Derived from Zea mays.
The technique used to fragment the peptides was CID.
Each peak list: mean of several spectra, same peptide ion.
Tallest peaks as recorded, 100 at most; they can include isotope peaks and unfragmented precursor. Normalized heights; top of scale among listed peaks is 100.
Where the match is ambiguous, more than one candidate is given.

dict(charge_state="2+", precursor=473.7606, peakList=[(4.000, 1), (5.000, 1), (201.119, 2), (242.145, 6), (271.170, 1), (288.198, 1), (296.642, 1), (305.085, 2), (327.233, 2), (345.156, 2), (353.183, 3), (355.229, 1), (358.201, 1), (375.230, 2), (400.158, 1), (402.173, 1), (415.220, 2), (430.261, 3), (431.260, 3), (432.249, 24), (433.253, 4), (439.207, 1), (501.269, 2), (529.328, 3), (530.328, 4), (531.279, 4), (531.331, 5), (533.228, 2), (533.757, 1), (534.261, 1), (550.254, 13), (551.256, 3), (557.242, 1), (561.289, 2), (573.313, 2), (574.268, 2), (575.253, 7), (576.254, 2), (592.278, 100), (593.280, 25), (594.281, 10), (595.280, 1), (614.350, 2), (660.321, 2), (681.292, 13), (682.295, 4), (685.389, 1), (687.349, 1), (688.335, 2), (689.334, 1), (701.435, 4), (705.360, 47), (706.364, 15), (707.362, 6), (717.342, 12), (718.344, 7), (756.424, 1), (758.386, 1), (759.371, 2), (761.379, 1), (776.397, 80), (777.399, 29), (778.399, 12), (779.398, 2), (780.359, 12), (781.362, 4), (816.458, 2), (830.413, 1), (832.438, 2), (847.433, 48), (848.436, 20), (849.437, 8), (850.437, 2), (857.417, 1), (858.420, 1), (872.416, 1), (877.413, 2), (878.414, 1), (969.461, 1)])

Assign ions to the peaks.
592.278: y5 | 776.397: y7 | 847.433: y8 | 705.360: y6 | 777.399: y7+i | 593.280: y5+i | 432.249: y4 | 848.436: y8+i | 706.364: y6+i | 778.399: y7+2i | 594.281: y5+2i | 849.437: y8+2i | 575.253: y5-17 | 707.362: y6+2i | 242.145: b3 | 433.253: y4+i | 353.183: y6^2 | 327.233: a4 | 305.085: C(+57.02)GS internal | 576.254: y5-17+i | 415.220: y4-17 | 779.398: y7+3i | 574.268: y5-18 | 375.230: y3 | 759.371: y7-17 | 850.437: y8+3i | 688.335: y6-17 | 345.156: AIC(+57.02) internal | 201.119: SL internal | 595.280: y5+3i | 296.642: y5^2 | 402.173: AIC(+57.02)G internal | 355.229: b4 | 288.198: y2 | 687.349: y6-18 | 830.413: y8-17 | 358.201: y3-17 | 758.386: y7-18 | 689.334: y6-17+i | 271.170: y2-17

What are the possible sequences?
VAAIC(+57.02)GSLR
Probability correct: 99%

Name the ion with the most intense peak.
It is y5 at m/z 592.278: the last 5 residues (CGSLR), charge 1+.

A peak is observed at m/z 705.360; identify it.
The signal at m/z 705.360 corresponds to y6, namely the last 6 residues (ICGSLR), charge 1+.